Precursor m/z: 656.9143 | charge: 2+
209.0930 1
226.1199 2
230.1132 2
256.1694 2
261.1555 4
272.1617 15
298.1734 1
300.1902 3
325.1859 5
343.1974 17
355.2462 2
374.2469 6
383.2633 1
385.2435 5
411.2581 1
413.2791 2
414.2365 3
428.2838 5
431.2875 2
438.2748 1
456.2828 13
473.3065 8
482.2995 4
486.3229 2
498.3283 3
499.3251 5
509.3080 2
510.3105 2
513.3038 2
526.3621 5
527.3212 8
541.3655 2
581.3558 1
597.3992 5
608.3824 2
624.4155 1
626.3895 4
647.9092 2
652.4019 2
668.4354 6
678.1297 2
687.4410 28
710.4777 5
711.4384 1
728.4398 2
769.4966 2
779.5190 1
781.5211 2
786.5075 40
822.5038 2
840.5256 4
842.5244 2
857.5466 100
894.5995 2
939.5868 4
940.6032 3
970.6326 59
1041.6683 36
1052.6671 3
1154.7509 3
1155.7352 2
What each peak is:
mz,ion
261.16,y(2)
473.31,y(4)
687.44,y(5)
786.51,y(6)
857.55,y(7)
970.63,y(8)
1041.67,y(9)
1154.75,y(10)
272.16,b(3)
343.20,b(4)
456.28,b(5)
527.32,b(6)
626.39,b(7)
840.53,b(8)
939.59,b(9)
1052.67,b(10)
385.24,y(6)-NH3(2+)
325.19,b(4)-H2O
438.27,b(5)-H2O
509.31,b(6)-H2O
608.38,b(7)-H2O
822.50,b(8)-H2O
428.28,a(5)
499.33,a(6)
647.91,p-H2O(2+)
413.28,internal VK[+86.0368]V
498.33,internal LAVK[+86.0368]
526.36,internal VK[+86.0368]VL
Interpretation: SALALAVK[+86.0368]VLNK (0.90)
PTMs: hydroxyisobutyrylation on K8
Formula: C60H109N15O17
Theoretical neutral mass: 1311.8126 Da
Mass error: +1.1 ppm
Matched intensity: 84%
Bonds covered: 9 of 11
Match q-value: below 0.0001
Measured neutral mass: 1311.814 Da

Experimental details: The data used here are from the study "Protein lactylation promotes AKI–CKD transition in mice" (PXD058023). Sample origin: Mus musculus. Sample details: material: kidney. The proteins were cleaved with trypsin. Instrument of acquisition: timsTOF Pro. Fragments with a clear isotope pattern were recalculated as singly charged ions.